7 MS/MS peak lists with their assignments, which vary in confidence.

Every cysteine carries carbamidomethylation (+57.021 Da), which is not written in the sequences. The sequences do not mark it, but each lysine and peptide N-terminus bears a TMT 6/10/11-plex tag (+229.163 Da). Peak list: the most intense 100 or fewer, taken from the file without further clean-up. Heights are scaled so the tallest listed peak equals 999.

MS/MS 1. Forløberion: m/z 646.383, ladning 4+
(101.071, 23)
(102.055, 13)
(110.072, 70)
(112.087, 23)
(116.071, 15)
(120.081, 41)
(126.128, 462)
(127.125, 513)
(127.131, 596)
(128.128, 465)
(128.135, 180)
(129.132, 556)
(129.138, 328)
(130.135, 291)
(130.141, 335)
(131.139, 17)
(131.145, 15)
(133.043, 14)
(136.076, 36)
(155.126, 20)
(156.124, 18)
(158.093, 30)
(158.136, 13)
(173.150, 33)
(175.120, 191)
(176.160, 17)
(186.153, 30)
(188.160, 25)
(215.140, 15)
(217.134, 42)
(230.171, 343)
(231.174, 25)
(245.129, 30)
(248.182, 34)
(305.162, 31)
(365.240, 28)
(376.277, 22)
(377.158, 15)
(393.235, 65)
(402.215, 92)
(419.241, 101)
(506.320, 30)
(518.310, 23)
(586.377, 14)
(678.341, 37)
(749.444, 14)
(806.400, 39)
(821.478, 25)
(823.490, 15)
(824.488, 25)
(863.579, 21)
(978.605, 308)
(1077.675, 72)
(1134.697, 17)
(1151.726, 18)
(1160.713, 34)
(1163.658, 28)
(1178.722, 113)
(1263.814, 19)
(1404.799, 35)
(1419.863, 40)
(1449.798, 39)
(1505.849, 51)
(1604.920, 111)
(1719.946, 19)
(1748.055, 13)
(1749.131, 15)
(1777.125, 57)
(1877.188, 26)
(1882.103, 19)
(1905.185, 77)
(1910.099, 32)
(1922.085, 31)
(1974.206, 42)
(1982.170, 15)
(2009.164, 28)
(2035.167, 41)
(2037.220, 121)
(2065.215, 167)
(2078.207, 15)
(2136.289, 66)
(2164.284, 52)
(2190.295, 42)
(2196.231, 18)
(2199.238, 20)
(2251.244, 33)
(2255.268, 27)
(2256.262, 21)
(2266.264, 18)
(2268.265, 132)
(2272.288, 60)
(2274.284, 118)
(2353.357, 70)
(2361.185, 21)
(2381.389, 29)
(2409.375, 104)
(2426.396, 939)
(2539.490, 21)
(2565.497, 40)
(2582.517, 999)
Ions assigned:
ion	m/z
imm Q	101.071
imm R-NH3	112.087
imm F	120.081
tag reporter	126.128
tag reporter	127.125
tag reporter	127.131
tag reporter	128.128
tag reporter	128.135
tag reporter	129.132
tag reporter	129.138
tag reporter	130.135
tag reporter	130.141
tag reporter	131.139
tag reporter	131.145
imm C(cam)	133.043
imm Y	136.076
y1-NH3	158.093
y1	175.120
tag ion	230.171
tag ion 13C	231.174
y2-NH3	305.162
a1	365.240
b1	393.235
y3-NH3	402.215
y3	419.241
b2	506.320
y4	518.310
int(LKD)	586.377
y5	678.341
y6	806.400
b3	863.579
b4	978.605
b5	1077.675
b6-H2O	1160.713
y7	1163.658
b6	1178.722
y9	1404.799
b8	1419.863
y10	1505.849
y11	1604.920
y12	1719.946
a9	1749.131
b9	1777.125
a10	1877.188
b10	1905.185
a11	2037.220
b11	2065.215
a12	2136.289
b12	2164.284
y14	2190.295
p	2582.517
Match: YLKDVTLQKQCVPFR
Confidence: 0.99
Theoretical neutral mass: 2581.5023 Da
Residues the ladder does not order: L7-Q8, P13-F14

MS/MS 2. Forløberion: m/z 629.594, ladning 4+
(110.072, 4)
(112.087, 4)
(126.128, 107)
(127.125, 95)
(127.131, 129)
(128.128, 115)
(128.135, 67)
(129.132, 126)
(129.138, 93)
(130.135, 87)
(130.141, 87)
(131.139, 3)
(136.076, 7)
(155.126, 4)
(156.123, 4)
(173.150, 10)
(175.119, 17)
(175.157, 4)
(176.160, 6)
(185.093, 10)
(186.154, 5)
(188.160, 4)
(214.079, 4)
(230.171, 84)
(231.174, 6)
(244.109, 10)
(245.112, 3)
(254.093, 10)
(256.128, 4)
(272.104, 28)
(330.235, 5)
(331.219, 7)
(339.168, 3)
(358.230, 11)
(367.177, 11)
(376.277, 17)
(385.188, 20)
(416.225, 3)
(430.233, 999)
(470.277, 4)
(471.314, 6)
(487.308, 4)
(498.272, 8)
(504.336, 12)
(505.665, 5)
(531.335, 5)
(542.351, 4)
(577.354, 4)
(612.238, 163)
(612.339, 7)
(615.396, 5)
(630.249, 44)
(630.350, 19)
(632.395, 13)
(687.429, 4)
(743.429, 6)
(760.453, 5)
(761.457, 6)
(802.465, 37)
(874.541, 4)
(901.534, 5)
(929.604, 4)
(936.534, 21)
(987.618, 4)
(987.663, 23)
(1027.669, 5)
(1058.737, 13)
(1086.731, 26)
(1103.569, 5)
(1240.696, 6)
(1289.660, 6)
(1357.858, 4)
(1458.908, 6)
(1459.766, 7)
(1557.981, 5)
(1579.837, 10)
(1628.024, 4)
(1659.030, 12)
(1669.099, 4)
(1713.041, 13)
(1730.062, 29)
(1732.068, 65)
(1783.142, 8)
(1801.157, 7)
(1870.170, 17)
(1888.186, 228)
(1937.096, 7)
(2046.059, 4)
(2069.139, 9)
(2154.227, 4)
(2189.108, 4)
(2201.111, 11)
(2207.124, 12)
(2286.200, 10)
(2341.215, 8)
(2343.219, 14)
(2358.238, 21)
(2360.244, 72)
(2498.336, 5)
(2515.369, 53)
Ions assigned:
ion	m/z
imm R-NH3	112.087
tag reporter	126.128
tag reporter	127.125
tag reporter	127.131
tag reporter	128.128
tag reporter	128.135
tag reporter	129.132
tag reporter	129.138
tag reporter	130.135
tag reporter	130.141
tag reporter	131.139
imm Y	136.076
y1	175.119
tag ion	230.171
tag ion 13C	231.174
a1	330.235
b1	358.230
b2	471.314
b3	542.351
y5	936.534
b5	1027.669
b9	1579.837
b10	1937.096
b13	2341.215
p	2515.369
Match: QLAQKYNCDKMICR
Confidence: 0.60

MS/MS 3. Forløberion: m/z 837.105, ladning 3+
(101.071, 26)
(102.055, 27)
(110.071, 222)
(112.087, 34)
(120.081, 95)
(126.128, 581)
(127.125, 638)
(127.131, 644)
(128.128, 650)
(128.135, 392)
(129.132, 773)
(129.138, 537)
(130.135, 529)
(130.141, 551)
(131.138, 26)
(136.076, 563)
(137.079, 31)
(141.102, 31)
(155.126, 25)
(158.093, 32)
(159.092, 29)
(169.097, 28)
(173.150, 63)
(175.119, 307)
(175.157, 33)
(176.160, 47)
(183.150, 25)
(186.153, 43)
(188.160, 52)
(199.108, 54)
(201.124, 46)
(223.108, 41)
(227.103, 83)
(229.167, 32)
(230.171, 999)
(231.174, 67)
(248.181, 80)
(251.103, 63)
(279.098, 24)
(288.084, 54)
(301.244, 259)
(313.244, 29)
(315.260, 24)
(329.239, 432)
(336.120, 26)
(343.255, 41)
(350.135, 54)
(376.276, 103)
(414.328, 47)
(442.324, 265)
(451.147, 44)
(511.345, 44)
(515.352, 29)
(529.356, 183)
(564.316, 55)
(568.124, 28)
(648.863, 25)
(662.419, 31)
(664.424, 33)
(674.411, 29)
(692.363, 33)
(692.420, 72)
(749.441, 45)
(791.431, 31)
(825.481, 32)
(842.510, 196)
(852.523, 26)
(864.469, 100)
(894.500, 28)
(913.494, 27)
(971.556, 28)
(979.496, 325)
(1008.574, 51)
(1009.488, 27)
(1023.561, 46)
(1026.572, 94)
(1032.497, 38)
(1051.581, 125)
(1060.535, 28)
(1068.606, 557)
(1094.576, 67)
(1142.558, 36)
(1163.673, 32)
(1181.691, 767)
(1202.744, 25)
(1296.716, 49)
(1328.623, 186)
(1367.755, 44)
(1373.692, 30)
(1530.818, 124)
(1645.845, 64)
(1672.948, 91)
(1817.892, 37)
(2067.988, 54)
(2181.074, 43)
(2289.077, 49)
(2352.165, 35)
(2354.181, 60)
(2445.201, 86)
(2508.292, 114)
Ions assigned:
ion	m/z
imm E	102.055
imm R-NH3	112.087
imm F	120.081
tag reporter	126.128
tag reporter	127.125
tag reporter	127.131
tag reporter	128.128
tag reporter	128.135
tag reporter	129.132
tag reporter	129.138
tag reporter	130.135
tag reporter	130.141
tag reporter	131.138
imm Y	136.076
imm Y 13C	137.079
y1-NH3	158.093
y1	175.119
int(PE-CO)	199.108
int(IS)	201.124
int(SY-CO)	223.108
int(PE)	227.103
tag ion	230.171
tag ion 13C	231.174
int(SY)	251.103
int(DY)	279.098
int(GDD)	288.084
a1	301.244
b1	329.239
int(YGD)	336.120
int(DYA)	350.135
a2	414.328
b2	442.324
int(YGDD)	451.147
b3-H2O	511.345
y2-NH3	515.352
b3	529.356
y8 2+	648.863
y3-NH3	662.419
a4	664.424
b4-H2O	674.411
b4	692.420
b5	749.441
y4-NH3	825.481
y4	842.510
b6	864.469
int(PEYFK)	894.500
y5	971.556
b7	979.496
y6-NH3	1051.581
y6	1068.606
b8	1142.558
y7-H2O	1163.673
y7	1181.691
y8	1296.716
b10	1328.623
y9	1367.755
y10	1530.818
y11	1645.845
y13	1817.892
y15	2067.988
y16	2181.074
Match: VISYGDDYADLPEYFKR
Confidence: 0.99
Theoretical neutral mass: 2508.2942 Da
Residues the ladder does not order: Y14-K16

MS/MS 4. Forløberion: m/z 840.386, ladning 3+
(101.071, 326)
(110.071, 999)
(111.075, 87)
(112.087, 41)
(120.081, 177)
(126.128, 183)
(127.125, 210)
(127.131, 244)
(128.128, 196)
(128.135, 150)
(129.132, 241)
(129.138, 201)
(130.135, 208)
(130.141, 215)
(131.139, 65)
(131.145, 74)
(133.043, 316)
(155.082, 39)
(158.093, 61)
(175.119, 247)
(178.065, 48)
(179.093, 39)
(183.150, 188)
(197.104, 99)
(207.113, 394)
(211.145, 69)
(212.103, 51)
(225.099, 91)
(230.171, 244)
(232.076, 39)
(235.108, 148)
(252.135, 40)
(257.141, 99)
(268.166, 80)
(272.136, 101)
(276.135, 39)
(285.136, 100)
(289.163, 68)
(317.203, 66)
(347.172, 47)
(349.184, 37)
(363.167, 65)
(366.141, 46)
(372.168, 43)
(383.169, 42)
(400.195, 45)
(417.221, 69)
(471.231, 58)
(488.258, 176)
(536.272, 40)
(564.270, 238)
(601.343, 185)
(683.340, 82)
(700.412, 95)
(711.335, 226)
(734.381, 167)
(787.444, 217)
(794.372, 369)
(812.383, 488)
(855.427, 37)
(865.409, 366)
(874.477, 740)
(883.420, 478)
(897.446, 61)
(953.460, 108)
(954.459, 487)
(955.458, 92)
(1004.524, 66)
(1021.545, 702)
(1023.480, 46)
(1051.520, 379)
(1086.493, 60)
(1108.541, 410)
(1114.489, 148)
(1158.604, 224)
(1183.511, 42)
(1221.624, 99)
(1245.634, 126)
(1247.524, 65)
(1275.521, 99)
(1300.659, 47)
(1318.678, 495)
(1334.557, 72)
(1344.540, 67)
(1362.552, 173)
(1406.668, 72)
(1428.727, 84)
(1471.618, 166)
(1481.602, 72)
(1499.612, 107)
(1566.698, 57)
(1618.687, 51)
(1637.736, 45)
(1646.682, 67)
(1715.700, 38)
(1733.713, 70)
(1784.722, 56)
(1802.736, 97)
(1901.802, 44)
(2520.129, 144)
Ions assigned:
ion	m/z
imm Q	101.071
imm H	110.071
imm H 13C	111.075
imm R-NH3	112.087
imm F	120.081
tag reporter	126.128
tag reporter	127.125
tag reporter	127.131
tag reporter	128.128
tag reporter	128.135
tag reporter	129.132
tag reporter	129.138
tag reporter	130.135
tag reporter	130.141
tag reporter	131.139
tag reporter	131.145
imm C(cam)	133.043
y1-NH3	158.093
y1	175.119
int(SH-CO)	197.104
int(SF-CO)	207.113
int(SH)	225.099
tag ion	230.171
int(AC)	232.076
int(SF)	235.108
int(HF-CO)	257.141
y2-NH3	272.136
int(HF)	285.136
y2	289.163
b1	317.203
int(SHF)	372.168
y3-NH3	400.195
y3	417.221
y4-NH3	471.231
y4	488.258
a3	536.272
b3	564.270
y5	601.343
a4	683.340
y6	700.412
b4	711.335
y7	787.444
b5-H2O	794.372
b5	812.383
a6	855.427
b6-H2O	865.409
y8	874.477
b6	883.420
b7	954.459
b7 13C	955.458
y9-NH3	1004.524
y9	1021.545
a8	1086.493
b8	1114.489
y10	1158.604
y11	1245.634
Match: SCSFTAACCSHFSSVLAQNR
Confidence: 0.99
Theoretical neutral mass: 2518.1354 Da
Residues the ladder does not order: C2-S3

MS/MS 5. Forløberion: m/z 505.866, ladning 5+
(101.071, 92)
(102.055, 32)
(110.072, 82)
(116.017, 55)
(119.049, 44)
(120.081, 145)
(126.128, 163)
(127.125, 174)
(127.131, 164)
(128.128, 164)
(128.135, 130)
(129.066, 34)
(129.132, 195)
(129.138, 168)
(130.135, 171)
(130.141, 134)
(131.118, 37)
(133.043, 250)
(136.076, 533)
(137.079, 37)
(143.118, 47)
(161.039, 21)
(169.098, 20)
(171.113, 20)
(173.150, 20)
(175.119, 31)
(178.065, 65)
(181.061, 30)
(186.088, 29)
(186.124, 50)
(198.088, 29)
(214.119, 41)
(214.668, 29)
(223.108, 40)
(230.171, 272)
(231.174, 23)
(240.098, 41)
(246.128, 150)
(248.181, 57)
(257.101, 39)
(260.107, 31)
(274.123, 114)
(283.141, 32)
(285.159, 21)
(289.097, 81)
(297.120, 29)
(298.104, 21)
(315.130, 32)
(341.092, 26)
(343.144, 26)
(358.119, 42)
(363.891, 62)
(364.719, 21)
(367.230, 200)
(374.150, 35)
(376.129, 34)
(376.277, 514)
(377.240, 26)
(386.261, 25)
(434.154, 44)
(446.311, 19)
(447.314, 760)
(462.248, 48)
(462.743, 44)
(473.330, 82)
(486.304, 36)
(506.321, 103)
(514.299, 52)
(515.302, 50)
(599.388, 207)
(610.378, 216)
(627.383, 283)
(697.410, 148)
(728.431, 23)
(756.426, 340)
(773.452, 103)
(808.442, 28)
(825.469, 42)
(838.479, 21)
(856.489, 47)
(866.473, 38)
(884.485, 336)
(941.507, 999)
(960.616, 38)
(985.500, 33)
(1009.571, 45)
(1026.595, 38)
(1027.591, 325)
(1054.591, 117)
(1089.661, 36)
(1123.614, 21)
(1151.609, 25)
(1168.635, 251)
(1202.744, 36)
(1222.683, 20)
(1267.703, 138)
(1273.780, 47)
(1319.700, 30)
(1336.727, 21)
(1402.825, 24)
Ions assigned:
ion	m/z
imm Q	101.071
imm E	102.055
imm H	110.072
imm F	120.081
tag reporter	126.128
tag reporter	127.125
tag reporter	127.131
tag reporter	128.128
tag reporter	128.135
tag reporter	129.132
tag reporter	129.138
tag reporter	130.135
tag reporter	130.141
imm C(cam)	133.043
imm Y	136.076
imm Y 13C	137.079
int(GI-CO)	143.118
int(GI)	171.113
int(QG)	186.088
int(NV-CO)	186.124
int(NV)	214.119
tag ion	230.171
tag ion 13C	231.174
int(CL-CO)	246.128
int(VC)	260.107
int(CL)	274.123
int(GIN)	285.159
int(CQ)	289.097
int(EQG-H2O)	297.120
int(EQG)	315.130
int(CQS-H2O)	358.119
b1	367.230
int(NVC)	374.150
int(CQS)	376.129
y1	376.277
int(CLC)	434.154
y2	447.314
b6-H2O 2+	462.248
b6-NH3 2+	462.743
a2	486.304
b2	514.299
a3	599.388
y3	610.378
b3	627.383
y4	697.410
a4	728.431
b4	756.426
y5-NH3	808.442
y5	825.469
a5	856.489
b5-H2O	866.473
b5	884.485
b6	941.507
y6	985.500
a7	1026.595
b7	1054.591
b8-NH3	1151.609
b8	1168.635
b9	1267.703
Match: HFIEQGINVCLCQSYAK
Confidence: 0.99
Theoretical neutral mass: 2524.2972 Da
Residues the ladder does not order: C10-L11

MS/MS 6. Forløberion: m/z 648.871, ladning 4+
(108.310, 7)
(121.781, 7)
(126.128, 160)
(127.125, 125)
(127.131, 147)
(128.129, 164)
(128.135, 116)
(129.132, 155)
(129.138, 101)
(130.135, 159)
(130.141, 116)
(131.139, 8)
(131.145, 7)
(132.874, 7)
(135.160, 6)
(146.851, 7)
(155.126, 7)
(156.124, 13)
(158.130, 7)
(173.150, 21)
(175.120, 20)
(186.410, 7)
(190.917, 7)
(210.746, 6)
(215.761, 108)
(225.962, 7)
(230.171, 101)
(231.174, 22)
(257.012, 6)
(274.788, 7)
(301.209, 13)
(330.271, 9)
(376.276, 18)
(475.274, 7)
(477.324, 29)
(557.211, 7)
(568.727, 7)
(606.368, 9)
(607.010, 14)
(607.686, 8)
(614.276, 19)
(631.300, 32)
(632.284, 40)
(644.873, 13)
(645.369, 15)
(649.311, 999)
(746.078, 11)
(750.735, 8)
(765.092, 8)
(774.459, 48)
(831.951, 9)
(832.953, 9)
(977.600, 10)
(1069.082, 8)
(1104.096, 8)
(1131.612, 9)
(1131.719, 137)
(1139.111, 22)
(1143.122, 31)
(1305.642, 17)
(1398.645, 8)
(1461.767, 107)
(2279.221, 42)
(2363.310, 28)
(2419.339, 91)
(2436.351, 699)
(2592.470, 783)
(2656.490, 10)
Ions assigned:
ion	m/z
tag reporter	126.128
tag reporter	127.125
tag reporter	127.131
tag reporter	128.129
tag reporter	128.135
tag reporter	129.132
tag reporter	129.138
tag reporter	130.135
tag reporter	130.141
tag reporter	131.139
tag reporter	131.145
tag ion	230.171
tag ion 13C	231.174
b1	301.209
y1	376.276
b3	475.274
y2	477.324
y3	606.368
b10 3+	607.010
y5	774.459
y6	1131.719
b9	1461.767
p	2592.470
Match: ASSQQEKEDKPAETK
Confidence: 0.90
Theoretical neutral mass: 2591.4578 Da
Residues the ladder does not order: Q4-D9, P11-A12

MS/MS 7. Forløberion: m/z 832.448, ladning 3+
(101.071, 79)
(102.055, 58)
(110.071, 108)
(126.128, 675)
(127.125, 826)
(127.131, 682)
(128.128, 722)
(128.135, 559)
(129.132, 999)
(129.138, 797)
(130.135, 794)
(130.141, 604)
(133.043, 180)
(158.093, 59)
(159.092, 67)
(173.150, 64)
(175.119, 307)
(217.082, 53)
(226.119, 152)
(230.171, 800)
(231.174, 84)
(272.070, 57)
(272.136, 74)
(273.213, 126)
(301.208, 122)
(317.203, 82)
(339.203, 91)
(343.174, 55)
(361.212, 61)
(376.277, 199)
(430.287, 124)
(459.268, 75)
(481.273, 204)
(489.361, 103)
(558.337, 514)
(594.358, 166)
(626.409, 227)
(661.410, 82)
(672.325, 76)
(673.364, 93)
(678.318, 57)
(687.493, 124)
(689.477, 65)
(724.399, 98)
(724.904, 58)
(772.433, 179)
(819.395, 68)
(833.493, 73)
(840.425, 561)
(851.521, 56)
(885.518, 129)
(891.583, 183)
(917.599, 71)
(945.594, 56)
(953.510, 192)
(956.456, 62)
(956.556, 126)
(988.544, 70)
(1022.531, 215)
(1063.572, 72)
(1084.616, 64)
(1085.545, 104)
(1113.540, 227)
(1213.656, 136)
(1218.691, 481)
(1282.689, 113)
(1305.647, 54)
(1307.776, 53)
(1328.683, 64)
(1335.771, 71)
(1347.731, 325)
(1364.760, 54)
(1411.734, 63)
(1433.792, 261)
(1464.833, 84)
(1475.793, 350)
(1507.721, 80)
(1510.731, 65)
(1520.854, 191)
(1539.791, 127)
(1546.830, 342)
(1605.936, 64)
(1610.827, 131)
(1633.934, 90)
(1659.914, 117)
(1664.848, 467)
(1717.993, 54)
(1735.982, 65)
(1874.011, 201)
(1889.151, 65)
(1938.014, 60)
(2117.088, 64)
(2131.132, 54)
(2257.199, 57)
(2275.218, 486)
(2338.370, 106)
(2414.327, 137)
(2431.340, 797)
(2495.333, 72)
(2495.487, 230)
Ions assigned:
ion	m/z
imm Q	101.071
imm E	102.055
tag reporter	126.128
tag reporter	127.125
tag reporter	127.131
tag reporter	128.128
tag reporter	128.135
tag reporter	129.132
tag reporter	129.138
tag reporter	130.135
tag reporter	130.141
y1-NH3	158.093
y1	175.119
tag ion	230.171
tag ion 13C	231.174
y2-NH3	272.136
a1	273.213
b1	301.208
y3-NH3	343.174
y4	459.268
y5	558.337
y6	673.364
y7	772.433
y8	885.518
b5-CH4SO	945.594
y9	956.556
y10	1084.616
y11	1213.656
b8-CH4SO	1218.691
b8	1282.689
y12	1328.683
b9-CH4SO	1347.731
b9	1411.734
b10-CH4SO	1475.793
b10	1539.791
b11-CH4SO	1546.830
b11	1610.827
b12-CH4SO	1659.914
b14-CH4SO	1874.011
b14	1938.014
y18-CH4SO	2131.132
p	2495.333
Match: AM[Oxidation]KGFGTDEQAIVDVVANR
Confidence: 0.99
Theoretical neutral mass: 2494.3256 Da
Residues the ladder does not order: M2-T7, V16-N18

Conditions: The sample analysed here came from Homo sapiens. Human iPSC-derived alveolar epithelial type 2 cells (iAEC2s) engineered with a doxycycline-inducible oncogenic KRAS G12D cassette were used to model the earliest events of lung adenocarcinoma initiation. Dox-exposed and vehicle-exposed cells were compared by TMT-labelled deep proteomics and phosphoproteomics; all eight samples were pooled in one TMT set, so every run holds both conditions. Peptides were generated by digestion with trypsin. Acquisition was done on Q Exactive HF-X. Fragment peaks have been charge-reduced to 1+ wherever their charge could be determined.